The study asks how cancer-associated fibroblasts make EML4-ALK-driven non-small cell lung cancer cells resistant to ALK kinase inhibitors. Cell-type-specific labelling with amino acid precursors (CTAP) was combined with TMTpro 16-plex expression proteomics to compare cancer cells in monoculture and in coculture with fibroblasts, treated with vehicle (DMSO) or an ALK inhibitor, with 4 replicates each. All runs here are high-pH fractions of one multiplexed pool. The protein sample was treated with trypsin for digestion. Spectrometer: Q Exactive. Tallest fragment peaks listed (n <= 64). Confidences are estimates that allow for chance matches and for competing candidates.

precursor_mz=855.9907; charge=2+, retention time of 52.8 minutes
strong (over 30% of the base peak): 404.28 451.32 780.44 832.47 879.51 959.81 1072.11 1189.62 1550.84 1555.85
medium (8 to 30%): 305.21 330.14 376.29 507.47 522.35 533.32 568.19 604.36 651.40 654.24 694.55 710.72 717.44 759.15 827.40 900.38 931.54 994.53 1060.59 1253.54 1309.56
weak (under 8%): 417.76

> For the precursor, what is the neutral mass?
With 1.00728 as the proton mass, (m/z − 1.00728) × 2 = 1709.967 Da.

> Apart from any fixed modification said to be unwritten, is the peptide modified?
Yes. Modification(s): a TMTpro tag on the N-terminus and a TMTpro tag on K10.

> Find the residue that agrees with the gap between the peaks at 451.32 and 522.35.
Between the peaks lies a gap of 71.03, matching alanine (A), for which the residue mass is 71.04.

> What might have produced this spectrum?
[+304.2071]-VEAIDVEEAK[+304.2071]
Certainty: 99%
Other possibilities: none

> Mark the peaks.
305.21 [intact tag], 376.29 [a1], 404.28 [b1], 451.32 [y1], 522.35 [y2], 533.32 [b2], 604.36 [b3], 651.40 [y3], 717.44 [b4], 780.44 [y4], 832.47 [b5], 879.51 [y5], 931.54 [b6], 994.53 [y6], 1060.59 [b7], 1189.62 [b8]

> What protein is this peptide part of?
DNA replication licensing factor MCM4 (MCM4, P33991), residues 753 to 762.